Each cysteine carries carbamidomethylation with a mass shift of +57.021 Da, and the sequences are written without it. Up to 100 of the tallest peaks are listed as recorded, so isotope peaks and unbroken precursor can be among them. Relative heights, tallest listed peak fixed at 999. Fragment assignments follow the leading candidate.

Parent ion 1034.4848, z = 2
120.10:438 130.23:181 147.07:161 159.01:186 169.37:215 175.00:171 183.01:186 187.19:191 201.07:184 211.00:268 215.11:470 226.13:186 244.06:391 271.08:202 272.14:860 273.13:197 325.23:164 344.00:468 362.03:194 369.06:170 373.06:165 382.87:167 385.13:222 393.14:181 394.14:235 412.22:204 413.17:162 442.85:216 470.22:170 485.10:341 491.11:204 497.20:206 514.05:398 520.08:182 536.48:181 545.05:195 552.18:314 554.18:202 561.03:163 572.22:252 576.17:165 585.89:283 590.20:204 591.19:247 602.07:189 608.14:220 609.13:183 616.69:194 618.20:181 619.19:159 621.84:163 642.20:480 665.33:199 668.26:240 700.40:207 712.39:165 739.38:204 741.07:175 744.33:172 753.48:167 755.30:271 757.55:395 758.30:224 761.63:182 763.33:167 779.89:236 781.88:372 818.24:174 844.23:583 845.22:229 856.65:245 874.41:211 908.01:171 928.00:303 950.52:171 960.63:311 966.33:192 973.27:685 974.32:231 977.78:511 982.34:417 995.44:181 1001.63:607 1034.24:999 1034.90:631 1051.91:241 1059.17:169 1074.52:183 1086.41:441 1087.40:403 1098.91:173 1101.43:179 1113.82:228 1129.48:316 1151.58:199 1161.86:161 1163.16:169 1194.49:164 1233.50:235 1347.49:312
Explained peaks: imm(F) 120.10; y1 175.00; b2 215.11; y2 272.14; y3 385.13; y4-NH3 497.20; y4 514.05; b5-H2O 572.22; b5 590.20; y5 642.20; y6 757.55; b7-NH3 818.24; y7 844.23; y7 isotope 845.22; y8 973.27; y8 isotope 974.32; b8 982.34; y9 1086.41; y10 1233.50; y11 1347.49
Proposed peptides:
1. VDLDFMNFLESDQELPR | 99%
Precursor mass error: -3.3 ppm | Bonds covered: 13 of 16 | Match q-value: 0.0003 | Order not shown by the fragments: V1-D2, L3-F5

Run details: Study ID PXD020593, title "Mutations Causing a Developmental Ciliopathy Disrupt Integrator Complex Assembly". Organisms in this study: Drosophila melanogaster and Homo sapiens. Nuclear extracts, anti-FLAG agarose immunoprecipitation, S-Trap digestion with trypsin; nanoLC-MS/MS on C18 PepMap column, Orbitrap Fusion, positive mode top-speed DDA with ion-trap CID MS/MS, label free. Experimental condition: strain: S2. Digestion protease: trypsin. Data were collected on Orbitrap Fusion. Expect fragment mass errors of up to 0.5 m/z.